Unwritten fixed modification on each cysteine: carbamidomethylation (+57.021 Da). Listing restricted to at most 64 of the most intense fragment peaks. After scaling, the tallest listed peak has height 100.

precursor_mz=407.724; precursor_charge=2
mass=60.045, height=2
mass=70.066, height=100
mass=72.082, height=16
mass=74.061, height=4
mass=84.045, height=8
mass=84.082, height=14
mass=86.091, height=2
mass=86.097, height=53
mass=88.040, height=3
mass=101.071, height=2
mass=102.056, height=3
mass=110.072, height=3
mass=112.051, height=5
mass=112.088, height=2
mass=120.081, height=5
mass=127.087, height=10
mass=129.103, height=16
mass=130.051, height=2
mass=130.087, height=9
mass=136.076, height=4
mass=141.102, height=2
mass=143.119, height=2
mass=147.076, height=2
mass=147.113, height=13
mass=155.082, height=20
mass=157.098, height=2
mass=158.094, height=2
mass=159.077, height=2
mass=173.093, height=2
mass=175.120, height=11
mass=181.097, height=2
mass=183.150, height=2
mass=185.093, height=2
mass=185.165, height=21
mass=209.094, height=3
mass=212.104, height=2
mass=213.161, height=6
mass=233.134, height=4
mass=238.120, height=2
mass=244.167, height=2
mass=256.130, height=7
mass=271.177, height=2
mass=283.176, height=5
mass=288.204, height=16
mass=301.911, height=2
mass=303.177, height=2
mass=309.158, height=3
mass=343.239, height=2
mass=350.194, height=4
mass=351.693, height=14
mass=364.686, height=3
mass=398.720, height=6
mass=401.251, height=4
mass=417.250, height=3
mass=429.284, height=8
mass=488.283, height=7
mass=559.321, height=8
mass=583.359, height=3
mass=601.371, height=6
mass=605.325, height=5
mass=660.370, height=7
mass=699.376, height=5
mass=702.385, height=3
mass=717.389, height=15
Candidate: PGTAAELR (99%)
Molecular formula: C34H59N11O12 | Theoretical neutral mass: 813.4345 Da | Explained intensity: 60% | Observed mass: 813.433 Da | Residues the ladder does not order: none
Marked peaks: imm(P) 70.066 | imm(T) 74.061 | imm(E-H2O) 84.045 | imm(L/I) 86.097 | imm(E) 102.056 | imm(R-NH3) 112.088 | a2 127.087 | b2 155.082 | y1-NH3 158.094 | int GT 159.077 | int TA 173.093 | y1 175.120 | b3-H2O 238.120 | b3 256.130 | y2-NH3 271.177 | y2 288.204 | b4-H2O 309.158 | y7-H2O++ 350.194 | precursor-H2O++ 398.720 | y3 417.250 | y4 488.283 | y5 559.321 | y6 660.370 | y7-H2O 699.376 | y7 717.389

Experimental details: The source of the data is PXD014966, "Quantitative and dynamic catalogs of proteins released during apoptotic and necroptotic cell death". The analysed material came from Homo sapiens. Sample details: time: 1 h; method: label-free. The proteins were cleaved with trypsin. Which fragmentation method? HCD.